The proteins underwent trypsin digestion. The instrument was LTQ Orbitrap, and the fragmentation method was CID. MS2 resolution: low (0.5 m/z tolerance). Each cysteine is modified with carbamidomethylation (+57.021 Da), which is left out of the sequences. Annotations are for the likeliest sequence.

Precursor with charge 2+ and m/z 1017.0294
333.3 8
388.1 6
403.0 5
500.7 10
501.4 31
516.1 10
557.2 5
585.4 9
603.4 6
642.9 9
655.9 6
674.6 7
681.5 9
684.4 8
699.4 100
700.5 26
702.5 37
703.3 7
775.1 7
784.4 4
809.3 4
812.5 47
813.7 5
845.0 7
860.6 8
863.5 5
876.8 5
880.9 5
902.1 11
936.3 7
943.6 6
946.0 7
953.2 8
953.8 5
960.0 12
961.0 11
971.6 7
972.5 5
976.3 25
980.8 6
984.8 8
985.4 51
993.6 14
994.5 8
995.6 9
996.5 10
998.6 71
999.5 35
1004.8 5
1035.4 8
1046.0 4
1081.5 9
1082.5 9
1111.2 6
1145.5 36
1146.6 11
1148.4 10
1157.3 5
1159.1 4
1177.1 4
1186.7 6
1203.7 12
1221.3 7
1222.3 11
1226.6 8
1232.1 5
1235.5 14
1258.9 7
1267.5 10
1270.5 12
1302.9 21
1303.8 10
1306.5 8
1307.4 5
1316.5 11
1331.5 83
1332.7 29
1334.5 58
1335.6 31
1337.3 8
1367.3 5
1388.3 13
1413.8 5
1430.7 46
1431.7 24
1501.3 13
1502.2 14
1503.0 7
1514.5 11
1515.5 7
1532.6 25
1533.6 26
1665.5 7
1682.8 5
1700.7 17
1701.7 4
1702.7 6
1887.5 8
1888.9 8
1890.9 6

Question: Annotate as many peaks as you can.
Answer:
333.3,y_3+ +SVK
501.4,y_5+ +PA
699.4,y_7+ +PT
812.5,y_8+ +L
998.6,y_10+ +GE
1145.5,y_11+ +M[Oxidation]
1331.5,y_12+ +W
1430.7,y_13+ +V
603.4,b_6+
702.5,b_7+ +V
1035.4,b_9+ +WM[Oxidation]
1334.5,b_12+ +GEL
1532.6,b_14+ +PT
1700.7,b_16+ +PA
681.5,y_7-H2O+
684.4,b_7-H2O+
1203.7,b_11-H2O+
1682.8,b_16-H2O+
860.6,a_8+
585.4,b_6-H2O+ or y_6-NH3+
700.5,y_7+ iso1
703.3,b_7+ iso1
813.7,y_8+ iso1
999.5,y_10+ iso1
1146.6,y_11+ iso1
1335.6,b_12+ iso1
1533.6,b_14+ iso1
1701.7,b_16+ iso1

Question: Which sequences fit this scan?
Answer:
- LPASYAVWM[Oxidation]GELPTPASVK, 99%

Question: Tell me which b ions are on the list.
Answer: b6, b7, b9, b12, b14 and b16.

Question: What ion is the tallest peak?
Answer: m/z 699.4 is due to y_7+, that is, the last 7 residues (PTPASVK), charge 1+.